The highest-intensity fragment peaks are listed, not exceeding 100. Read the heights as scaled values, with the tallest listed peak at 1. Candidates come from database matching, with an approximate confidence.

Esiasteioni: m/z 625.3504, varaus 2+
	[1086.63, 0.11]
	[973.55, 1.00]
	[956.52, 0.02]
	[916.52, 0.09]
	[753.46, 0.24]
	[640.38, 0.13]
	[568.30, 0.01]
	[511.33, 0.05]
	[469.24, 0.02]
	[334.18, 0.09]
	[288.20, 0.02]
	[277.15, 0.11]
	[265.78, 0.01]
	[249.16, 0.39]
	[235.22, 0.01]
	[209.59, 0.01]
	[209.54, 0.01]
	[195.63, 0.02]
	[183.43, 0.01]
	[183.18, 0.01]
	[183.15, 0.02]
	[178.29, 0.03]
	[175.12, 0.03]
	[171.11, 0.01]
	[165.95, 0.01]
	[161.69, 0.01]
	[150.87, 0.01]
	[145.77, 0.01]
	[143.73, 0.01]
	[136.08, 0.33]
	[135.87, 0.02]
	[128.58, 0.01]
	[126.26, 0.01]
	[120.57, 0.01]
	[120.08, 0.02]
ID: YLGYLE[Dehydrated]QLLR (low)
Neutral mass: 1248.686 Da
Assigned peaks: y8 = 973.55; a2 = 249.16; imm. Y = 136.08; y6 = 753.46; y5 = 640.38; y9 = 1086.63; b2 = 277.15; b3 = 334.18; y7 = 916.52; y4-H2O = 511.33; y1 = 175.12; y2 = 288.20; y8-NH3 = 956.52; int LG = 171.11

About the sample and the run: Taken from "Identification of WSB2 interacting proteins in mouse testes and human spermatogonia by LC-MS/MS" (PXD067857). Species listed for the study: Homo sapiens and Mus musculus. Conditions of this sample: material: spermatogonia cell line lysate; treatment: anti-WSB2 pull-down. Protease: trypsin. The measurements were made on Orbitrap Fusion Lumos. Charge deconvolution was applied to those fragments whose charge was readable.